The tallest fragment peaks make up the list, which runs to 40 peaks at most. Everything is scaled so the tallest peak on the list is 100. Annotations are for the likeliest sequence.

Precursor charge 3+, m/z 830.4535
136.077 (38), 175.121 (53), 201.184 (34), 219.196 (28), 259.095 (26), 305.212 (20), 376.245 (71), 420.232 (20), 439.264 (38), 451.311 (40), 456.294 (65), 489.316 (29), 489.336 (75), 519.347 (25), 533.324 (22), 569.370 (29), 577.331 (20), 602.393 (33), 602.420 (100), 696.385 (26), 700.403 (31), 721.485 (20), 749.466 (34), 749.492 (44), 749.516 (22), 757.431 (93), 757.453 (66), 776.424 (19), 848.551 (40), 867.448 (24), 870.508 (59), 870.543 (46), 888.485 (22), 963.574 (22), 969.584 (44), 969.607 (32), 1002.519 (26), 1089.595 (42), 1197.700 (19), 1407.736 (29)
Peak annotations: 175.121: y1+ +R | 456.294: y4+ +PLA | 569.370: y5+ +L | 700.403: y6+ +M | 757.431: y7+ +G | 870.508: y8+ +L | 969.584: y9+ +V | 1197.700: y11+ +DI | 376.245: b1+ +[iTRAQ8plex]-A | 489.336: b2+ +L | 602.420: b3+ +L | 749.492: b4+ +F | 848.551: b5+ +V | 963.574: b6+ +D | 1407.736: b11+ | 439.264: y4-NH3+ | 533.324: y10-NH3++ | 721.485: a4+ | 305.212: whole tag
Top candidate: [iTRAQ8plex]-ALLFVDNSGADIVLGMLPLAR (prob. 99%)
Mods: an iTRAQ 8-plex tag on the N-terminus | Elemental formula: C106[13C]7H189N28[15N]O31S | Calculated monoisotopic mass: 2488.4030 Da | Mass error: -25.8 ppm | Cleavages seen: 15 of 20 | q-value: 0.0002

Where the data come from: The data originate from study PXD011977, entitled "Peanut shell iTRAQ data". Sample from Arachis hypogaea. Sample details: run type: fraction series; material: shell; extract: high-pH reversed-phase peptide fraction; itraq channels: mixed treatment conditions. The digesting enzyme was trypsin. Measured on TripleTOF 5600.